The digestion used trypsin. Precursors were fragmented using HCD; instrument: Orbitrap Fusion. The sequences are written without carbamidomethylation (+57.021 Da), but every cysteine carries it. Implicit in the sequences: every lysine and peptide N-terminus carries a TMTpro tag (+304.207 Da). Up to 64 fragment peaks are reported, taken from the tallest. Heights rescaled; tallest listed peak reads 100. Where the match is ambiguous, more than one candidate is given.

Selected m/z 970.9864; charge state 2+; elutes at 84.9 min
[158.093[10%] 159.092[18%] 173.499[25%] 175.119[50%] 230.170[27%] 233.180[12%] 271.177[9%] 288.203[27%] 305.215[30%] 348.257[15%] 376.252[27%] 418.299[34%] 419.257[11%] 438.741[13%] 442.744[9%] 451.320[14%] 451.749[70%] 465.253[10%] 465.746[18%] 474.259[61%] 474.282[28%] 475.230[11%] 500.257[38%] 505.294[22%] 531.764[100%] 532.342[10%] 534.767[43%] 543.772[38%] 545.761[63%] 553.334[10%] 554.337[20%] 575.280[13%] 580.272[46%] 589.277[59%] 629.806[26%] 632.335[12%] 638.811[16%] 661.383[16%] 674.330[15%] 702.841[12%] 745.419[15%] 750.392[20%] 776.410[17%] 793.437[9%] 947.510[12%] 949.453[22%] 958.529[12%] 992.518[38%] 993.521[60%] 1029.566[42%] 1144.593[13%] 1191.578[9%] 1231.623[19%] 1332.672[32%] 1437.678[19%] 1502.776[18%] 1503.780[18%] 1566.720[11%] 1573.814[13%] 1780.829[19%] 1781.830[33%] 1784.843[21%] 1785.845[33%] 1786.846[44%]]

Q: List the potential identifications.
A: AESNQDLEFEWLR
Certainty: 99%

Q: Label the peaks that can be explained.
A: y1-NH3+ = 158.09, imm. W = 159.09, y1+ = 175.12, y2-NH3+ = 271.18, y2+ = 288.20, whole tag = 305.22, a1+ = 348.26, b1+ = 376.25, y3+ = 474.28, b2+ = 505.29, y8-NH3++ = 545.76, y5+ = 750.39, b6+ = 949.45, y7+ = 992.52, b8+ = 1191.58

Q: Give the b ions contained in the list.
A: b1, b2, b6 and b8.

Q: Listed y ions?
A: y1, y2, y3, y5 and y7.

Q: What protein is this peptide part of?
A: Cell surface glycoprotein MUC18 (Mcam, Q9EPF2), residues 369 to 381.